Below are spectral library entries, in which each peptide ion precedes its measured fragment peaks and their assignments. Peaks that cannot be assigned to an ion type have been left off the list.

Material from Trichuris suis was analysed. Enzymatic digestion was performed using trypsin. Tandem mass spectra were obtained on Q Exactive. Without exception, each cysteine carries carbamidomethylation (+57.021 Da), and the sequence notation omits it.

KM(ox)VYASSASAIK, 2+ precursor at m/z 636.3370
101.108/6 (a1)
129.102/100 (y1-18)
130.087/36 (y1-17)
136.076/10 (immonium Y)
147.113/47 (y1)
212.139/11 (b2-64)
276.137/6 (b2)
418.264/6 (y4)
604.340/13 (precursor-64(2+))
663.361/8 (y7)
734.404/11 (y8)
897.471/19 (y9)
996.536/15 (y10)
1012.478/6 (b10)
P(correct): 99%

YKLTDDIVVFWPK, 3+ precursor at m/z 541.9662
120.081/100 (immonium F)
129.102/7 (y1-18)
130.086/3 (y1-17)
136.076/10 (immonium Y)
147.113/7 (y1)
159.092/4 (immonium W)
185.165/6 (IV-28 internal)
187.144/3 (LT-28 internal)
213.160/2 (IV internal)
215.139/2 (LT internal)
244.166/13 (y2)
292.165/1 (b2)
430.241/3 (y3)
445.195/2 (LTDD internal)
577.317/4 (y4)
603.313/4 (b5-18)
621.327/2 (b5)
676.387/5 (y5)
736.351/5 (b6)
775.448/2 (y6)
831.411/2 (b7-18)
849.437/3 (b7)
P(correct): 99%

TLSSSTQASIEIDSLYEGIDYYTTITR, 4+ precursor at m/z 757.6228
215.139/47 (b2)
259.139/12 (y2-17)
276.167/23 (y2)
286.140/11 (GID internal)
350.134/23 (YEG internal)
389.250/13 (y3)
490.296/30 (y4)
591.346/75 (y5)
705.342/12 (b7)
754.412/73 (y6)
917.471/59 (y7)
1014.492/11 (y8-18)
1015.482/13 (y8-17)
1032.501/100 (y8)
1105.542/23 (b11)
1202.605/52 (y10)
1494.704/19 (y12)
1495.710/20 (y12 isotope)
P(correct): 99%

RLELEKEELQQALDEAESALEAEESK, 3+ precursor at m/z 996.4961
234.146/31 (y2)
242.150/14 (LQ internal)
345.177/16 (y3-18)
363.187/15 (y3)
399.237/25 (b3)
492.231/29 (y4)
512.320/25 (b4)
514.270/17 (b8(2+))
563.268/58 (y5)
634.848/16 (b10(2+))
641.363/74 (b5)
689.867/18 (b11-18(2+))
690.369/20 (b11-17(2+))
692.306/43 (y6)
698.879/22 (b11(2+))
725.382/20 (b12-18(2+))
734.395/25 (b12(2+))
734.900/25 (b12(2+) isotope)
769.454/18 (b6)
782.422/17 (b13-17(2+))
790.930/15 (b13(2+))
805.393/44 (y7)
848.450/61 (b14(2+))
876.434/32 (y8)
898.493/19 (b7)
912.971/14 (b15(2+))
963.464/67 (y9)
990.816/17 (precursor-17(3+))
1027.552/36 (b8)
1074.496/16 (y10-18)
1092.508/65 (y10)
1140.627/31 (b9)
1163.545/64 (y11)
1268.680/35 (b10)
1274.576/21 (y12-18)
1292.585/54 (y12)
1407.609/100 (y13)
1520.700/63 (y14)
1591.734/48 (y15)
1702.770/14 (y16-17)
P(correct): 99%

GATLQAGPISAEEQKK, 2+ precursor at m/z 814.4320
129.102/56 (y1-18)
130.087/16 (y1-17)
147.113/25 (y1)
212.103/44 (b3-18)
230.114/67 (b3)
315.202/14 (a4)
325.187/37 (b4-18)
343.198/21 (b4)
403.266/11 (y3)
453.241/13 (b5-18)
524.284/16 (b6-18)
532.309/12 (y4)
634.335/13 (y12-18(2+))
661.352/21 (y5)
678.359/16 (b8-18)
732.386/13 (y6)
819.419/41 (y7)
1029.558/56 (y9)
1086.581/100 (y10)
1157.616/89 (y11)
1268.653/35 (y12-17)
P(correct): 90%

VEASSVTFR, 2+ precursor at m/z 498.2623
72.081/100 (immonium V)
74.061/3 (immonium T)
84.045/4 (immonium E-18)
102.055/10 (immonium E)
112.087/3 (immonium R-17)
120.081/15 (immonium F)
129.113/3 (immonium R)
131.082/2 (AS-28 internal)
158.093/4 (y1-17)
159.078/2 (AS internal)
175.119/17 (y1)
201.124/67 (a2)
221.129/12 (TF-28 internal)
229.119/48 (b2)
249.124/5 (TF internal)
300.154/5 (b3)
305.162/5 (y2-17)
322.187/6 (y2)
406.208/7 (y3-17)
423.236/12 (y3)
522.303/6 (y4)
609.336/13 (y5)
696.368/25 (y6)
749.393/7 (y7-18)
767.405/68 (y7)
878.443/3 (y8-18)
896.445/11 (y8)
P(correct): 99%